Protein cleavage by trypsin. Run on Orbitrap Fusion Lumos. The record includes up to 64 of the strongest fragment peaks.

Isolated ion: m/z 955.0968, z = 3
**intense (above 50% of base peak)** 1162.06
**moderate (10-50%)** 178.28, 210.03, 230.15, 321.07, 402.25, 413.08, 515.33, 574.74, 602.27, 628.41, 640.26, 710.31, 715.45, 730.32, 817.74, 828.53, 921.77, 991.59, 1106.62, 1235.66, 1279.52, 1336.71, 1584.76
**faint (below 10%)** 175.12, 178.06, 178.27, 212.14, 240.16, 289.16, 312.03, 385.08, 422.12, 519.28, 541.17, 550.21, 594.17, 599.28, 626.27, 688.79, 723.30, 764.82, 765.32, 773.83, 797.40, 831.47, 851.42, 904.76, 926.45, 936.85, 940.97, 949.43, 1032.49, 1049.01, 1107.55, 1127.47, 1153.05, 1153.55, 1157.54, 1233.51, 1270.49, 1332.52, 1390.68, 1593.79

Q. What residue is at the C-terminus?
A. R (arginine).

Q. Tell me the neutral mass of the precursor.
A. The m/z less the proton mass (1.00728), all multiplied by 3, is 2862.269 Da.

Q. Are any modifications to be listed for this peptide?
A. Yes, modified as follows: carbamidomethylation on C1, carbamidomethylation on C2 and trioxidation on C12.

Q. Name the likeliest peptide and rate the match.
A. C[Carbamidomethyl]C[Carbamidomethyl]TKPESERMPC[Trioxidation]TEDYLSLILNR
P(correct): 90%

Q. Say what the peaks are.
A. 175.12: y1, 289.16: y2, 402.25: y3, 515.33: y4, 628.41: y5, 715.45: y6, 828.53: y7, 991.59: y8, 1106.62: y9, 1235.66: y10, 1336.71: y11, 1584.76: y13, 1157.54: y19^2, 321.07: b2, 422.12: b3, 550.21: b4, 574.74: b9^2, 1279.52: b10, 640.26: b10^2, 688.79: b11^2, 936.85: b15^2, 949.43: prec-NH3^3, 212.14: int. TK-H2O, 230.15: int. TK, 594.17: int. PC[Trioxidation]TED, 599.28: int. PESER, 730.32: int. PESERM

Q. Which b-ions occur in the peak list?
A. b2, b3, b4, b9, b10, b11 and b15.

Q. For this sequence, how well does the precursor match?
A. m/z calculated: 955.0958. Resulting error: +1.0 ppm.

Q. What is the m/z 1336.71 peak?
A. m/z: 1336.71 | Ion: y11 | Description: the last 11 residues (TEDYLSLILNR), charge 1+